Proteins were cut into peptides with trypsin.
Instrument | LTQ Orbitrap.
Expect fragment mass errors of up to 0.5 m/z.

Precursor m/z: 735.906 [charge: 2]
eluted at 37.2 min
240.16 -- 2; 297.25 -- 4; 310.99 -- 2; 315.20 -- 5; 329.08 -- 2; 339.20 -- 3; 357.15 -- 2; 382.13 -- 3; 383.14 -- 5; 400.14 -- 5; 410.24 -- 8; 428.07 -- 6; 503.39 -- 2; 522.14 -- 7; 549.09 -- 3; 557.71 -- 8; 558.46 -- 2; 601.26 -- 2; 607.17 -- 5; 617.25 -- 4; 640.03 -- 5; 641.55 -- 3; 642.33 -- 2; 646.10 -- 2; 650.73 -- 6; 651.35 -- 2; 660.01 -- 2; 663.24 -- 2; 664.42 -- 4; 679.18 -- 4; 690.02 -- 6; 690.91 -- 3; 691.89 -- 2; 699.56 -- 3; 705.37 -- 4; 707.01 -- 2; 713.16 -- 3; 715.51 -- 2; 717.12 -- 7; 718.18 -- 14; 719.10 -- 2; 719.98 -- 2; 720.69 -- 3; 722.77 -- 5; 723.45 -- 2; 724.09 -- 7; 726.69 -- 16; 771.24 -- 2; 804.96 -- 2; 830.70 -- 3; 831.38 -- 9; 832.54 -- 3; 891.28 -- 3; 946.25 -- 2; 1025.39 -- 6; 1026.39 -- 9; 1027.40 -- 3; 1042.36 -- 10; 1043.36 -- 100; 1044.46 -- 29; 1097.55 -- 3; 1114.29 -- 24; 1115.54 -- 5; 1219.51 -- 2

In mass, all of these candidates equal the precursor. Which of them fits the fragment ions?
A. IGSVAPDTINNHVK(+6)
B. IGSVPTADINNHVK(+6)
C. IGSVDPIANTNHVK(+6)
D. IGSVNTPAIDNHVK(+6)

A. Matched b and y ion counts: 16 for A, 10 for B, 10 for C and 9 for D.

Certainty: almost certain, 99%
Ion assignments: 357.15 (b4) | 400.14 (a5) | 410.24 (b5-H2O) | 428.07 (b5) | 522.14 (y9++) | 557.71 (y10++) | 607.17 (y11++) | 617.25 (y5) | 640.03 (b7) | 726.69 (p-H2O++) | 831.38 (y7) | 832.54 (y7 isotope) | 946.25 (y8) | 1025.39 (y9-H2O) | 1026.39 (y9-NH3) | 1027.40 (y9-NH3 isotope) | 1043.36 (y9) | 1044.46 (y9 isotope) | 1114.29 (y10) | 1219.51 (b12)